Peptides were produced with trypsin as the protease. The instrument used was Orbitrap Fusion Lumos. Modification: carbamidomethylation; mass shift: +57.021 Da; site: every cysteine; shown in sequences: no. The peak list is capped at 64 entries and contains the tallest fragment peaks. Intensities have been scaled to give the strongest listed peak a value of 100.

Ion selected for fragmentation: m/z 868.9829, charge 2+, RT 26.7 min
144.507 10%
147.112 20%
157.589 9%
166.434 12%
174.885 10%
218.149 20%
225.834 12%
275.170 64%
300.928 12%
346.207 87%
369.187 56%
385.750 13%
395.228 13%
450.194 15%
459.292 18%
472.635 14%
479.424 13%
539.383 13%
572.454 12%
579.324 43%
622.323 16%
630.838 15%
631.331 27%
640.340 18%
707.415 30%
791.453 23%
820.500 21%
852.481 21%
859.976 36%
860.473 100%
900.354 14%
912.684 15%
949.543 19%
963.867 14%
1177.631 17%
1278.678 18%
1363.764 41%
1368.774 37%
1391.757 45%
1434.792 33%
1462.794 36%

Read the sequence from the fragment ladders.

The precursor m/z of 868.9829 at charge 2+ translates to a neutral mass of 1735.951 Da.

y ions in order from the C-terminus, measured from water plus a proton (19.018):
y1 147.112: +128.094 = K
y2 218.149: +71.037 = A
y3 275.170: +57.021 = G
y4 346.207: +71.037 = A
y5 459.292: +113.085 = L/I
y ion 1368.774: +909.482 = a stretch of undetermined residues
Remainder from the last y ion to MH+: 368.18 = a stretch of undetermined residues

b series, read from the N-terminus, beginning at a proton (1.007):
b ion 369.187: +368.180 = a stretch of undetermined residues
b ion 579.324: +210.137 = possibly L/I + P
b ion 707.415: +128.091 = K
b ion 820.500: +113.085 = L/I
b ion 949.543: +129.043 = E
b ion 1177.631: +228.088 = possibly M + P, or N + N
b ion 1278.678: +101.047 = T
b ion 1391.757: +113.079 = L/I
b ion 1462.794: +71.037 = A
Step from the final b ion to the whole peptide (MH+ - H2O): 256.15 = possibly K + Q

Reading, N- to C-terminus: {368.180}{210.137}KLE{228.088}TLAGAK (unresolved stretches are given as masses). L is written for L/I.

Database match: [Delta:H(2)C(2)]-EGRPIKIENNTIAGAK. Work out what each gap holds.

[Delta:H(2)C(2)]-EGR weighs 368.181, for the gap of 368.180.
PI weighs 210.137, for the gap of 210.137.
NN weighs 228.086, for the gap of 228.088.
Calculated mass 1735.958 Da; observed 1735.951 Da.

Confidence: very likely, 90%
Peak annotations: precursor-17(2+) = 860.473 | y4 = 346.207 | y3 = 275.170 | b3 = 369.187 | b12 = 1391.757 | b5 = 579.324 | a12 = 1363.764 | y13 = 1368.774 | precursor-18(2+) = 859.976 | b13 = 1462.794 | a13 = 1434.792 | b6 = 707.415 | b11-17(2+) = 631.331 | y15(2+) = 791.453 | b7 = 820.500 | y1 = 147.112 | y2 = 218.149 | b8 = 949.543 | y5 = 459.292 | b11 = 1278.678 | b10 = 1177.631 | b11-18(2+) = 630.838